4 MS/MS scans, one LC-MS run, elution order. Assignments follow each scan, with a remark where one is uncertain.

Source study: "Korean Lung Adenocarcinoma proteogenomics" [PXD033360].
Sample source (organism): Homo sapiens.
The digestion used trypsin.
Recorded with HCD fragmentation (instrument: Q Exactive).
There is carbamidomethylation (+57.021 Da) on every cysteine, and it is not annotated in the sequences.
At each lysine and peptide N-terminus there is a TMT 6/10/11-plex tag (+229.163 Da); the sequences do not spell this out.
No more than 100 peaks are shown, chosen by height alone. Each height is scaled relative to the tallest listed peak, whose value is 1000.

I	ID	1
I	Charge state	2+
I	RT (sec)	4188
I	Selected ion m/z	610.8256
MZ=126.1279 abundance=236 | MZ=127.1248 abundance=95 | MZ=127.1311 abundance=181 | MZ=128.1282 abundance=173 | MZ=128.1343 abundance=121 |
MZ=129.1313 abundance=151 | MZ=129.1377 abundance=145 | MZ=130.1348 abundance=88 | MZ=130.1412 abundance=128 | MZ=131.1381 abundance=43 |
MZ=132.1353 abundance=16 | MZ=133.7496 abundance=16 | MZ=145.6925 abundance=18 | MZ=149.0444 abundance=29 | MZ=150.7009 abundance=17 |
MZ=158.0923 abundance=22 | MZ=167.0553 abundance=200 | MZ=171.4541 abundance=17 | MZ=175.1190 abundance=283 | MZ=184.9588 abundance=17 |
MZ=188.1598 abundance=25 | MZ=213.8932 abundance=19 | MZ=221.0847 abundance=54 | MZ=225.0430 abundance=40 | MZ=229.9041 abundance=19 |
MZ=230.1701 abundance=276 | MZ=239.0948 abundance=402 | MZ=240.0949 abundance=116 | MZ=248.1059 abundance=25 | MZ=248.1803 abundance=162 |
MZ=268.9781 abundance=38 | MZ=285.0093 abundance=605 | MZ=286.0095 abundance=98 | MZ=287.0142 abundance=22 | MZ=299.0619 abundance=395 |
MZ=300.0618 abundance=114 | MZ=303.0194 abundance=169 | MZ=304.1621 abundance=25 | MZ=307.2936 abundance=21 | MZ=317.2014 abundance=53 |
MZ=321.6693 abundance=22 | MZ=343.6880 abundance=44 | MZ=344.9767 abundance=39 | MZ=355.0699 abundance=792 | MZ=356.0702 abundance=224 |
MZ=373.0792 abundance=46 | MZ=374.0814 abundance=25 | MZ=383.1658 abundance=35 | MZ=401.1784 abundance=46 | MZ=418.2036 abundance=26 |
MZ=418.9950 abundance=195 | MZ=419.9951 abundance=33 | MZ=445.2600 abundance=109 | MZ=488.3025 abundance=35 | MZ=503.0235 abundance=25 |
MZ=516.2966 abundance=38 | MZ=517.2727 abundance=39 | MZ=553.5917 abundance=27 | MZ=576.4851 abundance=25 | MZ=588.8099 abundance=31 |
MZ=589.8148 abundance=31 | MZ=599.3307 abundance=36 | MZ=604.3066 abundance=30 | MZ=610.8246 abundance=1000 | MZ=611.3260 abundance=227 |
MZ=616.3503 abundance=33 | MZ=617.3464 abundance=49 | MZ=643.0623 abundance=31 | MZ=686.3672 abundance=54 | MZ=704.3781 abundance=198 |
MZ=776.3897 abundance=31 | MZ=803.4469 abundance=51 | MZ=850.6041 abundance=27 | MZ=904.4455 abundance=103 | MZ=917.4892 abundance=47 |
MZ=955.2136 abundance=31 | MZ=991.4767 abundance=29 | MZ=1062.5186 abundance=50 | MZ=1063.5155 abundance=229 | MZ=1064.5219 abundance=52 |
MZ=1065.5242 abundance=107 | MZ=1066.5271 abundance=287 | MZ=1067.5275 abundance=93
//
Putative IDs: {"SQATSVNER": "99%"}
Chemical formula: C46[13C]4H86N15[15N]O19 | Error: +0.6 ppm | Explained intensity: 44% | Precursor neutral mass: 1219.637 Da
Matched peaks: 126.1279 reporter, 127.1248 reporter, 127.1311 reporter, 128.1282 reporter, 128.1343 reporter, 129.1313 reporter, 129.1377 reporter, 130.1348 reporter, 130.1412 reporter, 131.1381 reporter, 158.0923 y1-NH3, 175.1190 y1, 230.1701 whole tag, 304.1621 y2, 317.2014 b1, 401.1784 y3-NH3, 418.2036 y3, 445.2600 b2, 488.3025 a3, 516.2966 b3, 517.2727 y4, 599.3307 b4-H2O, 604.3066 y5, 610.8246 precursor++, 611.3260 precursor++ isotope, 617.3464 b4, 686.3672 b5-H2O, 704.3781 b5, 776.3897 y7, 803.4469 b6, 904.4455 y8, 917.4892 b7

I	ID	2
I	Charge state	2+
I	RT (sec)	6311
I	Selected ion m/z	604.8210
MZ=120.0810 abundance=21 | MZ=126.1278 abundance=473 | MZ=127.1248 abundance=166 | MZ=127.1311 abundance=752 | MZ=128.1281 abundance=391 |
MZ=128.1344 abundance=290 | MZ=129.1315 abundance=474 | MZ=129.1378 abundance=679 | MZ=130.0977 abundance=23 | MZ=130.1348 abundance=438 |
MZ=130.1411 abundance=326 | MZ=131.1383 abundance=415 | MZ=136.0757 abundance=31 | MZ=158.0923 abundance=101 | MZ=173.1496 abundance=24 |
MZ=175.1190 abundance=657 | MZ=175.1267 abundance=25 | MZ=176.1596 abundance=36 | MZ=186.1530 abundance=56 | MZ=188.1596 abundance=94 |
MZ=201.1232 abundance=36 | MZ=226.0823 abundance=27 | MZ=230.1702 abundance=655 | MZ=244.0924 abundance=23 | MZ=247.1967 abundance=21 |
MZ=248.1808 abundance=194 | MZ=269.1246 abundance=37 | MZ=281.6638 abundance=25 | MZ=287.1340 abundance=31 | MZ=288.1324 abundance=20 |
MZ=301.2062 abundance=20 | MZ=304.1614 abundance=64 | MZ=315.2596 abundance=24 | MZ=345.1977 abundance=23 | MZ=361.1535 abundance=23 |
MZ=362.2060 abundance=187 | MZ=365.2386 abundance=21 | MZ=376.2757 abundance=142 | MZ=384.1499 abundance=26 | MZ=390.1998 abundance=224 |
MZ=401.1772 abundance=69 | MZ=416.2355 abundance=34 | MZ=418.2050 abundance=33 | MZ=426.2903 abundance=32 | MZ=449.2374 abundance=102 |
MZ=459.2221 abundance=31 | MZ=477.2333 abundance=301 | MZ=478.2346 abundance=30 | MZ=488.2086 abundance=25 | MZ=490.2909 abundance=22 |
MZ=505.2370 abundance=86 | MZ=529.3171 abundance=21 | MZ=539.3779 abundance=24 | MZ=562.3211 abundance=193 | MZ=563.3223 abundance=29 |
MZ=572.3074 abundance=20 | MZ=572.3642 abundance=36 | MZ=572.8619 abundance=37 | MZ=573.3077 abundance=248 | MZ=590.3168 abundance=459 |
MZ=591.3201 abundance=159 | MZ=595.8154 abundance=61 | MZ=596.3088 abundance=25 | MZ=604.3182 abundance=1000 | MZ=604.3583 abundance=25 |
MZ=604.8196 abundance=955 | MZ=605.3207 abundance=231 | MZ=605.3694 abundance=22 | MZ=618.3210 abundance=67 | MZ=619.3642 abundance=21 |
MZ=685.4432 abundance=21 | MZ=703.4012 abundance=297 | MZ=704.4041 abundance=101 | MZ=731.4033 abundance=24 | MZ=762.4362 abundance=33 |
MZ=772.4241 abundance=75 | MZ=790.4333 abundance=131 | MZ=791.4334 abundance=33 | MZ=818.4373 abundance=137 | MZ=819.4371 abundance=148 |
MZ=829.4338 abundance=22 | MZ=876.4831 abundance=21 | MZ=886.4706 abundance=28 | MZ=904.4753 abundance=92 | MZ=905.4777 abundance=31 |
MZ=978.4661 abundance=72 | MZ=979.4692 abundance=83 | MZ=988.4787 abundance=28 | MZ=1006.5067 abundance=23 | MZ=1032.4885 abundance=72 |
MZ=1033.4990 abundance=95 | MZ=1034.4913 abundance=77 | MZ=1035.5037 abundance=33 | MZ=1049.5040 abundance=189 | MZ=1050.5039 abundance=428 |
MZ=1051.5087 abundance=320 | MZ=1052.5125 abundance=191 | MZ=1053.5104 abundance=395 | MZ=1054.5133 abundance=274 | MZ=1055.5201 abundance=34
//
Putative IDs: {"CSILSNER at M+1": "99%"}
Chemical formula: C46[13C]4H87N14[15N]O17S | Explained intensity: 76% | Precursor neutral mass: 1207.627 Da (M+1 peak)
Matched peaks: 126.1278 reporter, 127.1248 reporter, 127.1311 reporter, 128.1281 reporter, 128.1344 reporter, 129.1315 reporter, 129.1378 reporter, 130.1348 reporter, 130.1411 reporter, 131.1383 reporter, 158.0923 y1-NH3, 175.1190 y1, 201.1232 internal-SI, 226.0823 internal-NE-H2O, 230.1702 whole tag, 244.0924 internal-NE, 287.1340 y2-NH3, 304.1614 y2, 362.2060 a1, 390.1998 b1, 401.1772 y3-NH3, 418.2050 y3, 449.2374 a2, 459.2221 b2-H2O, 477.2333 b2, 478.2346 b2 isotope, 488.2086 y4-NH3, 505.2370 y4, 562.3211 a3, 563.3223 a3 isotope, 572.3074 b3-H2O, 573.3077 b3-H2O isotope, 590.3168 b3, 591.3201 b3 isotope, 604.3182 precursor++, 604.8196 precursor++ isotope, 605.3207 precursor++ 2nd isotope, 618.3210 y5, 703.4012 b4, 704.4041 b4 isotope, 731.4033 y6, 762.4362 a5, 772.4241 b5-H2O, 790.4333 b5, 791.4334 b5 isotope, 818.4373 y7, 819.4371 y7 isotope, 876.4831 a6, 886.4706 b6-H2O, 904.4753 b6, 905.4777 b6 isotope

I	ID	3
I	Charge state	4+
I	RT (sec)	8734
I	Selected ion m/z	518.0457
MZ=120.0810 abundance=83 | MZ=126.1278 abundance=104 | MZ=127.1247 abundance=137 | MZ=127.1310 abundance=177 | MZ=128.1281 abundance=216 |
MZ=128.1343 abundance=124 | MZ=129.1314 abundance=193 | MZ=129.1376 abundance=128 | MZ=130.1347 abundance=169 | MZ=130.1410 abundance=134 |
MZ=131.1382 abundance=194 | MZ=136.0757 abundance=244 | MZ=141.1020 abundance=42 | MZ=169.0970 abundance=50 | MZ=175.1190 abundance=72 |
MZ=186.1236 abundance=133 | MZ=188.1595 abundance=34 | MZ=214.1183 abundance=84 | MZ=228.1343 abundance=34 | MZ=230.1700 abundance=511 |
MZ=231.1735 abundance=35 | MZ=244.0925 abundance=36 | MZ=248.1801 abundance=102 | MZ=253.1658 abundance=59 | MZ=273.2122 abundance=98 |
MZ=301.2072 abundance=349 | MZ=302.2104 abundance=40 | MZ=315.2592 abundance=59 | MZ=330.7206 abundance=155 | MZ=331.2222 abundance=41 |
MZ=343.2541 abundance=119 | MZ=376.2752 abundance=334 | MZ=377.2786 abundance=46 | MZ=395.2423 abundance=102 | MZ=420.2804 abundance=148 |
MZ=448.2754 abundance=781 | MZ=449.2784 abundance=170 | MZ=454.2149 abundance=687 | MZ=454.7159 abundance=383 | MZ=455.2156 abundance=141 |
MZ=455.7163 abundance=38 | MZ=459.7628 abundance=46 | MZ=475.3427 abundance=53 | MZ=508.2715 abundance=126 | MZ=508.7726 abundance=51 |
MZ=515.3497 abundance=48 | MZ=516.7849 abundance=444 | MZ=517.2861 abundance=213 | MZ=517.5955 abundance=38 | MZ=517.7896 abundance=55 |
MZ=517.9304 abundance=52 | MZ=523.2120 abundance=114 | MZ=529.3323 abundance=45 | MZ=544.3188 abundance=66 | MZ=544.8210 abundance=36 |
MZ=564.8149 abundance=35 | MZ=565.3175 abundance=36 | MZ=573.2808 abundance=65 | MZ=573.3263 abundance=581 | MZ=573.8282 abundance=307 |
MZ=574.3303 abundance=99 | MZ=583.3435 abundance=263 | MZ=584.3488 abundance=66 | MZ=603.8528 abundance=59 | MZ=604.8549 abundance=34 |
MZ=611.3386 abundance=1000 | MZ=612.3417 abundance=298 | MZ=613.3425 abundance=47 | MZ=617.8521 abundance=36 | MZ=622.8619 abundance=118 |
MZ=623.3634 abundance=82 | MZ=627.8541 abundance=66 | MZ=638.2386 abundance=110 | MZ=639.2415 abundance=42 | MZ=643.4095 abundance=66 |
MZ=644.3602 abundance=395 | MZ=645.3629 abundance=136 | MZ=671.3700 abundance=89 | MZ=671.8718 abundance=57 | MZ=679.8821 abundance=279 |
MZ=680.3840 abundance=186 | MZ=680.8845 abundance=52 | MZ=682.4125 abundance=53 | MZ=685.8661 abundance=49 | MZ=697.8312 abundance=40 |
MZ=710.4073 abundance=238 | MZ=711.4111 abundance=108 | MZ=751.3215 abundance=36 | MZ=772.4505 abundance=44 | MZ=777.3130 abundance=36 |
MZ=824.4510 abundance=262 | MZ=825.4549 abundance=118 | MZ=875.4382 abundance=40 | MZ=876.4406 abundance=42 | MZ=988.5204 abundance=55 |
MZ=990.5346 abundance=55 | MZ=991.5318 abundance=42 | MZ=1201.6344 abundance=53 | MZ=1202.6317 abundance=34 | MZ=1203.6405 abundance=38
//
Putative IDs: {"AFYVNVLNEEQRK at M+1": "99%"}
Chemical formula: C88[13C]8H152N22[15N]2O26 | Explained intensity: 69% | Precursor neutral mass: 2068.154 Da (M+1 peak)
Matched peaks: 120.0810 imm. F, 126.1278 reporter, 127.1247 reporter, 127.1310 reporter, 128.1281 reporter, 128.1343 reporter, 129.1314 reporter, 129.1376 reporter, 130.1347 reporter, 130.1410 reporter, 131.1382 reporter, 136.0757 imm. Y, 186.1236 internal-VN-CO, 214.1183 internal-VN, 228.1343 internal-LN, 230.1700 whole tag, 231.1735 whole tag isotope, 244.0925 internal-NE, 273.2122 a1, 301.2072 b1, 302.2104 b1 isotope, 330.7206 y3++, 331.2222 y3++ isotope, 376.2752 y1, 377.2786 y1 isotope, 395.2423 y4++, 420.2804 a2, 448.2754 b2, 449.2784 b2 isotope, 459.7628 y5++, 508.2715 y6-NH3++, 508.7726 y6-NH3++ isotope, 515.3497 y2-NH3, 564.8149 y7-NH3++, 565.3175 y7-NH3++ isotope, 573.3263 y7++, 573.8282 y7++ isotope, 574.3303 y7++ 2nd isotope, 583.3435 a3, 584.3488 a3 isotope, 611.3386 b3, 612.3417 b3 isotope, 613.3425 b3 2nd isotope, 622.8619 y8++, 623.3634 y8++ isotope, 643.4095 y3-NH3, 671.3700 y9-NH3++, 671.8718 y9-NH3++ isotope, 679.8821 y9++, 680.3840 y9++ isotope, 680.8845 y9++ 2nd isotope, 682.4125 a4, 710.4073 b4, 711.4111 b4 isotope, 772.4505 y4-NH3, 824.4510 b5, 825.4549 b5 isotope

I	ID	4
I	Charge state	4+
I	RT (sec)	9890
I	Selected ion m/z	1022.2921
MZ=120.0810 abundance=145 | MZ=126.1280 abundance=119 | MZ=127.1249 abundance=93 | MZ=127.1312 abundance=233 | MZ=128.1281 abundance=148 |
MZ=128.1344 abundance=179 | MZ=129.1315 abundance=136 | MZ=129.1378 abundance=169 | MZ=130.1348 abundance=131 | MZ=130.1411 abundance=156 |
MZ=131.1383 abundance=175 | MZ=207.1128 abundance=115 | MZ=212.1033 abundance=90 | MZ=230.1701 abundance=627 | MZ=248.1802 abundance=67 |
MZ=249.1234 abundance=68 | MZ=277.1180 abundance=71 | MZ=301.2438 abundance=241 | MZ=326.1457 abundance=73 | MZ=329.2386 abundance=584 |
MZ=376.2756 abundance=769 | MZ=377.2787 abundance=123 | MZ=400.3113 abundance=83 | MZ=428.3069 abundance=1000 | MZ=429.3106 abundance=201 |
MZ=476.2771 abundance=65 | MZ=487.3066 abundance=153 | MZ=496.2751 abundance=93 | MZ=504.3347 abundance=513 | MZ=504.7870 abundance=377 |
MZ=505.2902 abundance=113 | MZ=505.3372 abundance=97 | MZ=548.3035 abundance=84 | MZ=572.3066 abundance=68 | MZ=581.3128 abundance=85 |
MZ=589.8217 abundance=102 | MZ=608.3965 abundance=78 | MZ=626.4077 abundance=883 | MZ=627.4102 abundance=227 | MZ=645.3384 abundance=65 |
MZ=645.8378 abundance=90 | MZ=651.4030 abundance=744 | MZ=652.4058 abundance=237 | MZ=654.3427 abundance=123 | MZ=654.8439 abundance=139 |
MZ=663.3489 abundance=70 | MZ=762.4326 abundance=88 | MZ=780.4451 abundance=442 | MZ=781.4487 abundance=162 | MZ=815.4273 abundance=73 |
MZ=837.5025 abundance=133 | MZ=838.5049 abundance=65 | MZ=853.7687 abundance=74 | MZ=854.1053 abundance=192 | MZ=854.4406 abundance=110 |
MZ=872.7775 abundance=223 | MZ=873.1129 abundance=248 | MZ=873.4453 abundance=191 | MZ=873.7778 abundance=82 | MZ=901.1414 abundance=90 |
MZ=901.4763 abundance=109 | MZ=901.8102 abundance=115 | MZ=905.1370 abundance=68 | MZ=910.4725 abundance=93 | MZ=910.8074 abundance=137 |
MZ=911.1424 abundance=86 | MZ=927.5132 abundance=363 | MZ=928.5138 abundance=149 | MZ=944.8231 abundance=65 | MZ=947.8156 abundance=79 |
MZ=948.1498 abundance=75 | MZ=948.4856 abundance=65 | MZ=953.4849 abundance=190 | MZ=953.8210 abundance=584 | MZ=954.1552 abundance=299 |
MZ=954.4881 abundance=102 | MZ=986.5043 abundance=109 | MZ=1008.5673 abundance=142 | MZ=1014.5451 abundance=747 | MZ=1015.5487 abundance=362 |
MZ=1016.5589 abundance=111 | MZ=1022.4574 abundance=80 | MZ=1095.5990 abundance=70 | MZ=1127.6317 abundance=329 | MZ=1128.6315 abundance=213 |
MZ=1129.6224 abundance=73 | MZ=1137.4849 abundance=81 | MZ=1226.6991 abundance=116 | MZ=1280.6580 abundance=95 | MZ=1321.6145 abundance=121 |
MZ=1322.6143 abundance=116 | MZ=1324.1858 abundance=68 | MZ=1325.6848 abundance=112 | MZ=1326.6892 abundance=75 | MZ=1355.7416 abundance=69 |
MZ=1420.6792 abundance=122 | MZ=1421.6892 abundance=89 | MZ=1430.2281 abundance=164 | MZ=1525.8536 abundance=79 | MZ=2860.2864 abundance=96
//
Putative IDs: {"VVPTPNNGSTELVALHRNEGEDGLEVLSFEFQK at M+2": "55%", "VVPTPNNGSTELVALHRN[Deamidated]EGEDGLEVLSFEFQK at M+1": "40%"}
The extra dalton could be deamidation or an isotope peak.
Precursor neutral mass: 4085.139 Da (M+2 peak)
Matched peaks (top candidate): 120.0810 imm. F, 126.1280 reporter, 127.1249 reporter, 127.1312 reporter, 128.1281 reporter, 128.1344 reporter, 129.1315 reporter, 129.1378 reporter, 130.1348 reporter, 130.1411 reporter, 131.1383 reporter, 212.1033 internal-PN, 230.1701 whole tag, 249.1234 internal-FE-CO, 277.1180 internal-FE, 301.2438 a1, 326.1457 internal-PNN, 329.2386 b1, 376.2756 y1, 377.2787 y1 isotope, 400.3113 a2, 428.3069 b2, 429.3106 b2 isotope, 487.3066 y2-NH3, 504.3347 y2, 505.3372 y2 isotope, 608.3965 b4-H2O, 626.4077 b4, 627.4102 b4 isotope, 651.4030 y3, 652.4058 y3 isotope, 762.4326 y4-H2O, 780.4451 y4, 781.4487 y4 isotope, 815.4273 b21+++, 837.5025 b6, 838.5049 b6 isotope, 853.7687 b22+++, 854.1053 b22+++ isotope, 854.4406 b22+++ 2nd isotope, 872.7775 b23+++, 873.1129 b23+++ isotope, 873.4453 b23+++ 2nd isotope, 873.7778 b23+++ 3rd isotope, 910.4725 b24+++, 910.8074 b24+++ isotope, 911.1424 b24+++ 2nd isotope, 927.5132 y5, 928.5138 y5 isotope, 953.4849 b25+++, 953.8210 b25+++ isotope, 954.1552 b25+++ 2nd isotope, 954.4881 b25+++ 3rd isotope, 986.5043 b26+++, 1008.5673 b8, 1014.5451 y6, 1015.5487 y6 isotope, 1016.5589 y6 2nd isotope, 1095.5990 b9, 1127.6317 y7, 1128.6315 y7 isotope, 1226.6991 y8, 1325.6848 b11, 1326.6892 b11 isotope, 1355.7416 y9, 1525.8536 y11